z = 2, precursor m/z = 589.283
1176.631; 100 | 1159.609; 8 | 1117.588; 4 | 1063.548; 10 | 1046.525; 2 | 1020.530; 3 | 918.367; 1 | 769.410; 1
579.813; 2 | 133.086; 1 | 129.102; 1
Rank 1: HLMEDYEKL
Confidence in the match: 0.60
Observed mass: 1176.551 Da
Ions assigned: b7 at 918.367

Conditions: The sample analysed here came from Homo sapiens. Experimental condition: material: primary tumor tissue (colon); clinical group: mucinous adenocarcinoma; extract: HLA class I peptides (W6/32 immunoprecipitation). No protease step here; the peptides were measured undigested. Which instrument? Orbitrap Ascend.